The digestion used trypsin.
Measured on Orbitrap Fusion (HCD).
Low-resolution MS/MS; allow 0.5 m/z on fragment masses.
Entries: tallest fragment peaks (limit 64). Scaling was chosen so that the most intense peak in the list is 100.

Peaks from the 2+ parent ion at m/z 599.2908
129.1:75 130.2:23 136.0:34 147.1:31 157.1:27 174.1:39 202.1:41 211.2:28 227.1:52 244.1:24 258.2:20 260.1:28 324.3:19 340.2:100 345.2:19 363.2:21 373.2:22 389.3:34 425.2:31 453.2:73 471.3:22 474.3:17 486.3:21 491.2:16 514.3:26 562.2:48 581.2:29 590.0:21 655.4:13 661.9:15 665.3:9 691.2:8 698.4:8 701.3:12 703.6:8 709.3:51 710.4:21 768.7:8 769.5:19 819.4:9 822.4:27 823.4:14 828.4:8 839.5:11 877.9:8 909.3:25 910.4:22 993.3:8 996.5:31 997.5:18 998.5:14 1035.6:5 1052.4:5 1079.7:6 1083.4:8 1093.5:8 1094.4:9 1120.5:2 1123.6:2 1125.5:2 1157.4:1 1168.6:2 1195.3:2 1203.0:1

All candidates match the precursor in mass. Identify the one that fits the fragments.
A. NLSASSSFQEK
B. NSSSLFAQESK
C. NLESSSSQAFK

NSSSLFAQESK (B). The counts of b and y ions that match are 3 for A, 10 for B and 2 for C.

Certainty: near certain, 99%
Explained peaks: 147.1: y1; 363.2: y3; 491.2: y4; 562.2: y5; 709.3: y6; 822.4: y7; 909.3: y8; 996.5: y9; 1083.4: y10; 202.1: b2; 129.1: y1-18; 345.2: y3-18; 471.3: b5-18; 174.1: a2; 710.4: y6 M+1; 823.4: y7 M+1; 997.5: y9 M+1